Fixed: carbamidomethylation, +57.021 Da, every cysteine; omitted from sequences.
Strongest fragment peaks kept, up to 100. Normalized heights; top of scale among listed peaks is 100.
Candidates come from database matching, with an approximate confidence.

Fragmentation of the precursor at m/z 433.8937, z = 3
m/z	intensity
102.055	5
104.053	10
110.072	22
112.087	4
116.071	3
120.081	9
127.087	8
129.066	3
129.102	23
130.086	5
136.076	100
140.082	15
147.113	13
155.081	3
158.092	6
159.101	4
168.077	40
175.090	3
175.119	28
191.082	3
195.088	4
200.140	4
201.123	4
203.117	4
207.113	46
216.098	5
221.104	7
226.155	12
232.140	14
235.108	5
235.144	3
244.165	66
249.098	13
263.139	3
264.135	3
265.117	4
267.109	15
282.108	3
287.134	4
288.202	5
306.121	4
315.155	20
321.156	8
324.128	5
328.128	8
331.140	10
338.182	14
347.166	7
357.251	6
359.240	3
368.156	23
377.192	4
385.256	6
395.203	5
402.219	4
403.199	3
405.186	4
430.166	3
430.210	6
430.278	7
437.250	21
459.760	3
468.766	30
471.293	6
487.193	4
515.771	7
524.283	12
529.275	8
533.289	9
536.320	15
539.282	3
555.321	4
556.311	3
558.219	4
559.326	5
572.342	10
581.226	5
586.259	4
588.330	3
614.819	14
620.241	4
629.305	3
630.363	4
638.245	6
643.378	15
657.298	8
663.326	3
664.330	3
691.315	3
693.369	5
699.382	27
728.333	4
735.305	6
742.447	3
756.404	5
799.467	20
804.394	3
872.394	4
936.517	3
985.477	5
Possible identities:
* AYEHGVATNLPK: near certain, 99%
Elemental formula: C58H90N16O18; Precursor error: -2.0 ppm; Share of listed intensity explained: 51%; Bonds covered: 11 of 11; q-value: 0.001; Precursor neutral mass: 1298.659 Da; Order not shown by the fragments: none
Fragment ions: [(102.055, "immonium E"), (110.072, "immonium H"), (129.102, "y_1-H2O"), (130.086, "y_1-NH3"), (136.076, "immonium Y"), (147.113, "y_1"), (195.088, "internal HG"), (207.113, "a_2"), (216.098, "internal TN"), (226.155, "y_2-H2O"), (235.108, "b_2"), (244.165, "y_2"), (249.098, "internal EH-H2O"), (267.109, "internal EH"), (287.134, "internal ATN"), (306.121, "internal EHG-H2O"), (324.128, "internal EHG"), (357.251, "y_3"), (459.760, "y_9-H2O++"), (468.766, "y_9++"), (471.293, "y_4"), (487.193, "internal YEHG"), (524.283, "y_10-H2O++"), (533.289, "y_10++"), (572.342, "y_5"), (614.819, "y_11++"), (629.305, "a_6"), (643.378, "y_6"), (657.298, "b_6"), (728.333, "b_7"), (742.447, "y_7"), (799.467, "y_8"), (936.517, "y_9")]

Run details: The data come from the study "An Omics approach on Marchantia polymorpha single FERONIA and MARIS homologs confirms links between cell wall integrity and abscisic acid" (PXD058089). Sample: Marchantia polymorpha. Sample conditions: run type: fraction series; material: thallus with rhizoids; pooled conditions: Tak-1, Tak-2, Mpfer-1, Mpmri-1; extract: strong cation exchange fractionation; fraction: SCX fraction 8. Proteolysis: trypsin. The instrument was Q Exactive Plus, and the fragmentation method was HCD.